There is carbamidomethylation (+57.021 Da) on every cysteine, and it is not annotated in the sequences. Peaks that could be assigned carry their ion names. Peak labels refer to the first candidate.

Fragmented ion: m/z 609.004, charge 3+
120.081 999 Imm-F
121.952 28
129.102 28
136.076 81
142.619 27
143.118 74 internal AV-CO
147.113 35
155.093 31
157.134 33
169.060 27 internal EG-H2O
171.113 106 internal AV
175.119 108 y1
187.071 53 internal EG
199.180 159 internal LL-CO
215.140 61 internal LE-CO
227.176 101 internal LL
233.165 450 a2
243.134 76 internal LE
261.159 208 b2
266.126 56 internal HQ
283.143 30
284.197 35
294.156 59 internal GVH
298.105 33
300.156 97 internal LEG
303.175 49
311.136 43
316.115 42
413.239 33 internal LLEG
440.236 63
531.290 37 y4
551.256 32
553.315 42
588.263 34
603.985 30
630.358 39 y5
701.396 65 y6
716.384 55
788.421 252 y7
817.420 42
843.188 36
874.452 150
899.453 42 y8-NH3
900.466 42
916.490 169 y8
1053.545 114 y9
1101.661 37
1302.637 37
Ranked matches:
* FLLLEGVHQSAVENLR (99%)
PTMs: none
Calculated mass: 1823.9894 Da
Intensity explained: 76%
Bond coverage: 8 of 15
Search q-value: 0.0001
From protein: D-3-phosphoglycerate dehydrogenase (serA, B4F0P9)
Protein positions: 13-28
Measured neutral mass: 1823.990 Da

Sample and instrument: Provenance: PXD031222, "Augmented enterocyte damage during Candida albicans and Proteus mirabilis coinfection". The study covers Candida albicans and Proteus mirabilis HI4320. Conditions of this sample: strain: HI4320; medium: KBM cell culture medium; treatment: none (unconditioned medium); time: 5 h. The peptides come from proteins digested with trypsin. What were the spectra measured on? Q Exactive HF.